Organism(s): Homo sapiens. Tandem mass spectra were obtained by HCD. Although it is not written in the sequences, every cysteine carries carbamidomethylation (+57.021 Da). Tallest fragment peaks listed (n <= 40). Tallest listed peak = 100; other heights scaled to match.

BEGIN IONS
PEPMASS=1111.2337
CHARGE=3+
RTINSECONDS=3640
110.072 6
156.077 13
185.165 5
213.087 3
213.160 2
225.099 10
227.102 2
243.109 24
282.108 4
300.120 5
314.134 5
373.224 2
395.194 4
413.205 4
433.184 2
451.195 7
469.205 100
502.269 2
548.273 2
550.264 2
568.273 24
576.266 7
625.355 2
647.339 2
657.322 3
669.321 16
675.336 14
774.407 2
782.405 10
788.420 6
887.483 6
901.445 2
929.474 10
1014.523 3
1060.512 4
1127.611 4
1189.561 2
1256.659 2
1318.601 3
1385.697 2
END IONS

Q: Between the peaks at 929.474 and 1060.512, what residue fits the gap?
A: They sit 131.038 apart, and that matches methionine (M) (residue mass 131.040).

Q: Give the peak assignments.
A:
156.077 → y1
243.109 → y2
469.205 → y4
568.273 → y5
669.321 → y6
782.405 → y7
929.474 → y8
1060.512 → y9
1189.561 → y10
1318.601 → y11
213.160 → b2
625.355 → b6
788.420 → b7
887.483 → b8
225.099 → y2-H2O
451.195 → y4-H2O
550.264 → y5-H2O
185.165 → a2
213.087 → int. PD
227.102 → int. EP
282.108 → int. PDS-H2O
300.120 → int. PDS
314.134 → int. EPS
373.224 → int. PFK
413.205 → int. PDSL
502.269 → int. PFKE
576.266 → int. PDSLY
675.336 → int. PDSLYV
110.072 → immonium H

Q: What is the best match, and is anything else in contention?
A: LVPDSLYVPFKEPSQSLLEEMFLTVPESH [secure]

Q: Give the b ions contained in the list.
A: b2, b6, b7 and b8.

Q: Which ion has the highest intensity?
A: The peak at m/z 469.205 belongs to y4, i.e. the last 4 residues (PESH), charge 1+.